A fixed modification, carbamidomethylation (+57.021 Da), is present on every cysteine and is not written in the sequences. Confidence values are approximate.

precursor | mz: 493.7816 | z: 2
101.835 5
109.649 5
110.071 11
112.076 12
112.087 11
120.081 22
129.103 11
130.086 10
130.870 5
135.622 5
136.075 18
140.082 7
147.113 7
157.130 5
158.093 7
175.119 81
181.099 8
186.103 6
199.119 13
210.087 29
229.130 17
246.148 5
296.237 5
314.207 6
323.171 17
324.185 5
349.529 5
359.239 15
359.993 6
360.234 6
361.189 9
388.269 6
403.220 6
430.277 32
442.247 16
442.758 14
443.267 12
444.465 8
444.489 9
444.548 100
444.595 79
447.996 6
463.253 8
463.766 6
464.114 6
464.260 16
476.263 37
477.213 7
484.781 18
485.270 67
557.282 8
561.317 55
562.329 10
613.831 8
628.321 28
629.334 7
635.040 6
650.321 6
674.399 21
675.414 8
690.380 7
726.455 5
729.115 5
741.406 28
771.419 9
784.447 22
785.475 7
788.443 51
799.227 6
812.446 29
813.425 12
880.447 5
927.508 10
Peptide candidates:
1) (ac)-RNLMALAR (confidence 0.99)
Matched intensity: 43% | From protein: Synaptic vesicle membrane protein VAT-1 homolog (VAT1, Q99536) | Neutral mass: 985.549 Da | Order taken from the database: none
Fragment assignments: y1 at 175.119, precursor-NH3²⁺ at 485.270, y5 at 561.317, y7 at 788.443, y4 at 430.277, b7 at 812.446, b6 at 741.406, b5 at 628.321, a7 at 784.447, y6 at 674.399, precursor-H2O²⁺ at 484.781, y2-NH3 at 229.130, y3 at 359.239, b1 at 199.119, imm(R-NH3) at 112.087, y7-NH3 at 771.419, b4 at 557.282, y1-NH3 at 158.093

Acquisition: Sample origin: Homo sapiens. The protease here was trypsin. MS2 fragmentation method: HCD.